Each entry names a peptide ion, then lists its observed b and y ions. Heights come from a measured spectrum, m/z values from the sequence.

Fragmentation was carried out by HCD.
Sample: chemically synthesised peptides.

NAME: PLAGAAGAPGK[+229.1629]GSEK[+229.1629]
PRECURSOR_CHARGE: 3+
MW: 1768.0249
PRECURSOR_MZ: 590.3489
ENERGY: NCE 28
mass         abundance    ion
211.144      24           b2+
282.181      15           b3+
339.203      9            b4+
376.276      3            y1+
410.240      12           b5+
481.277      12           b6+
532.329      2            y6++
538.298      4            b7+
560.837      3            b11++
580.856      100          y7++
592.350      1            y3+
609.336      18           b8+
616.374      13           y8++
644.885      61           y9++
649.372      3            y4+
680.403      50           y10++
715.922      13           y11++
744.433      37           y12++
779.951      66           y13++
836.493      7            y14++

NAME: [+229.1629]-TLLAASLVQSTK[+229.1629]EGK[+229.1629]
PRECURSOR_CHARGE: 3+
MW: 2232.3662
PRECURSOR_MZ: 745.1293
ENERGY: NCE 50
mass         abundance    ion
331.218      100          b1+
376.276      19           y1+
433.297      24           y2+
444.302      82           b2+
557.386      74           b3+
562.340      15           y3+
618.372      1            y7++
628.423      69           b4+
699.460      40           b5+
786.492      31           b6+
899.576      4            b7+
919.598      3            y4+
1020.645     1            y5+
1107.677     3            y6+
1235.736     2            y7+

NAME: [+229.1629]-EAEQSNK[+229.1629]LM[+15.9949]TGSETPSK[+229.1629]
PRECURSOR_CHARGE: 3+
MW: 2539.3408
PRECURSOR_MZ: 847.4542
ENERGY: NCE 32
mass         abundance    ion
359.213      40           b1+
559.292      20           b3+
560.361      100          y3+
623.346      40           b7++
661.408      40           y4+
679.888      60           b8++
753.405      40           b9++
934.504      40           y7+
940.477      20           b13++
991.001      20           b14++
1035.552     20           y8+

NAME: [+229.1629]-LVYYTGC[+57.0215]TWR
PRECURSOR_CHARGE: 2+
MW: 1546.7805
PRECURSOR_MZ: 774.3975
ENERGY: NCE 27
mass         abundance    ion
175.119      33           y1+
343.254      100          b1+
361.198      10           y2+
442.323      81           b2+
462.246      4            y3+
605.386      36           b3+
622.277      2            y4+
679.298      11           y5+
768.449      27           b4+
780.346      25           y6+
869.497      13           b5+
926.518      8            b6+
943.409      27           y7+
1086.549     10           b7+
1106.472     55           y8+
1187.597     20           b8+
1205.541     53           y9+
1373.676     6            b9+

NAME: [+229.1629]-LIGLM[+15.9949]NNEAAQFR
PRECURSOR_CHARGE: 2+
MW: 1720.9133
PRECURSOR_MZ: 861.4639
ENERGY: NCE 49
mass         abundance    ion
175.119      46           y1+
322.187      12           y2+
343.254      100          b1+
450.246      5            y3+
456.338      31           b2+
513.360      54           b3+
521.283      8            y4+
592.320      20           y5+
626.444      27           b4+
721.363      3            y6+
773.479      2            b5+
835.406      2            y7+
949.449      4            y8+